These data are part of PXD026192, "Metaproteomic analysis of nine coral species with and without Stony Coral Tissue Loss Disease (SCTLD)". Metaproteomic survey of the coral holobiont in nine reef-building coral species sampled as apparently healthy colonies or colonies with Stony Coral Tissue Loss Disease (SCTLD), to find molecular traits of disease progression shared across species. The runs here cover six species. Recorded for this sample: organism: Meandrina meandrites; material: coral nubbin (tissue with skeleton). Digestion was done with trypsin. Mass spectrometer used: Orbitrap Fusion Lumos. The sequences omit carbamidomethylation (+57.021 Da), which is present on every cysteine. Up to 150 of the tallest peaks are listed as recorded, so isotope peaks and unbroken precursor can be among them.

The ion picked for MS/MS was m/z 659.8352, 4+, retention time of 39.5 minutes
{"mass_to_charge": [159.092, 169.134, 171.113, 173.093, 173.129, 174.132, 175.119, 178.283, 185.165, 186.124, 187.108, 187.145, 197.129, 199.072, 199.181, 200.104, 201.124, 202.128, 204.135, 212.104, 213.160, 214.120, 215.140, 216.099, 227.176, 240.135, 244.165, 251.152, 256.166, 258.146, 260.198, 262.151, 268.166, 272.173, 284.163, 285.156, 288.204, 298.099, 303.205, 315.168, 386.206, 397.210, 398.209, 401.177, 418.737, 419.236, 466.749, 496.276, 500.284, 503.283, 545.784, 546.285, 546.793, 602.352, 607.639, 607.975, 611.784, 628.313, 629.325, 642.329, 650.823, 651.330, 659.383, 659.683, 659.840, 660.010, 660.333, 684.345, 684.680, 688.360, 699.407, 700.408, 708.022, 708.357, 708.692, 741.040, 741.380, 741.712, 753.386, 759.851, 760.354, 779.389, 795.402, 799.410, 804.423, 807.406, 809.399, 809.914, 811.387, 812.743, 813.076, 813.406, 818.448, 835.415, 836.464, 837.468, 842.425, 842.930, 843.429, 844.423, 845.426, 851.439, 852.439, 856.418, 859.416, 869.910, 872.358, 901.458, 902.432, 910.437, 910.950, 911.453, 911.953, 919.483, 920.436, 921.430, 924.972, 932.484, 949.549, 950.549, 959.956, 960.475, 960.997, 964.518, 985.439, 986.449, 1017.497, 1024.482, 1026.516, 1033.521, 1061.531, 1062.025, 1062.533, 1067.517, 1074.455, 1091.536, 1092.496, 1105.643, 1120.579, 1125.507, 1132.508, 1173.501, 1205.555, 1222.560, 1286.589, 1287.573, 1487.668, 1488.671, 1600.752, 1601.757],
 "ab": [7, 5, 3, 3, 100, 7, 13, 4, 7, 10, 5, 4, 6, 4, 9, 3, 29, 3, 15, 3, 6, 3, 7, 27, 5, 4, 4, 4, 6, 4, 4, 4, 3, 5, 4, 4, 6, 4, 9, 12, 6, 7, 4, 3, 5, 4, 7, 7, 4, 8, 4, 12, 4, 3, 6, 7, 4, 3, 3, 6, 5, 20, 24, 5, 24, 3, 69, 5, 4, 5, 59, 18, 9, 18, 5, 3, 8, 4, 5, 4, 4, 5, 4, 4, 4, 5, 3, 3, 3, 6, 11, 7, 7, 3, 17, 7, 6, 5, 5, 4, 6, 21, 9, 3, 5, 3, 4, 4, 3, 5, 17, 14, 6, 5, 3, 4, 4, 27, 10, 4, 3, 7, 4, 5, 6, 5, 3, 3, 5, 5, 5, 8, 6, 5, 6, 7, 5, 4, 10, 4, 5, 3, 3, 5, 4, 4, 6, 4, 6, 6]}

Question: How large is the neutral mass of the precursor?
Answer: 2635.312 Da, where the mass equals 4 times (m/z − 1.00728).

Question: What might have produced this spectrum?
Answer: SITNVAMVHCETSTGVIHPVAEVGK (99%)

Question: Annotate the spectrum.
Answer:
| m/z | ion |
|---|---|
| 204.135 | y2 |
| 303.205 | y3 |
| 503.283 | y5 |
| 602.352 | y6 |
| 699.407 | y7 |
| 836.464 | y8 |
| 418.737 | y8 2+ |
| 949.549 | y9 |
| 1105.643 | y11 |
| 842.425 | y16 2+ |
| 910.950 | y17 2+ |
| 607.639 | y17 3+ |
| 960.475 | y18 2+ |
| 684.345 | y19 3+ |
| 1061.531 | y20 2+ |
| 708.022 | y20 3+ |
| 741.040 | y21 3+ |
| 812.743 | y23 3+ |
| 201.124 | b2 |
| 1067.517 | b20 2+ |
| 186.124 | y2-H2O |
| 187.108 | y2-NH3 |
| 818.448 | y8-H2O |
| 902.432 | y17-NH3 2+ |
| 1017.497 | y19-NH3 2+ |
| 284.163 | b3-H2O |
| 799.410 | b8-NH3 |
| 173.129 | a2 |
| 659.840 | precursor 4+ |
| 169.134 | int(PV-CO) |
| 171.113 | int(VA) |
| 185.165 | int(VI-CO) |
| 187.145 | int(IT-CO) |
| 197.129 | int(PV) |
| 213.160 | int(VI) |
| 214.120 | int(NV) |
| 215.140 | int(IT) |
| 216.099 | int(TN) |
| 240.135 | int(TGV-H2O) |
| 251.152 | int(IH) |
| 258.146 | int(TGV) |
| 268.166 | int(PVA) |
| 285.156 | int(NVA) |
| 298.099 | int(HC) |
| 315.168 | int(TNV) |
| 386.206 | int(TNVA) |
| 397.210 | int(PVAE) |
| 496.276 | int(PVAEV) |
| 174.132 | a2 iso1 |
| 202.128 | b2 iso1 |
| 398.209 | int(PVAE) iso1 |
| 419.236 | y8 2+ iso1 |
| 607.975 | y17 3+ iso1 |
| 684.680 | y19 3+ iso1 |
| 700.408 | y7 iso1 |
| 708.357 | y20 3+ iso1 |
| 708.692 | y20 3+ iso2 |
| 741.380 | y21 3+ iso1 |
| 741.712 | y21 3+ iso2 |
| 813.076 | y23 3+ iso1 |
| 813.406 | y23 3+ iso2 |
| 837.468 | y8 iso1 |
| 842.930 | y16 2+ iso1 |
| 843.429 | y16 2+ iso2 |
| 911.453 | y17 2+ iso1 |
| 911.953 | y17 2+ iso2 |
| 950.549 | y9 iso1 |
| 1062.025 | y20 2+ iso1 |
| 1062.533 | y20 2+ iso2 |

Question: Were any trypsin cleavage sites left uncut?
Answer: No, none.

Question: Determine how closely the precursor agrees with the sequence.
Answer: The error is +0.7 ppm, given a calculated m/z of 659.8347.

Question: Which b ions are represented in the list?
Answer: b2 and b20.

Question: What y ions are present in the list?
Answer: y2, y3, y5, y6, y7, y8, y9, y11, y16, y17, y18, y19, y20, y21 and y23.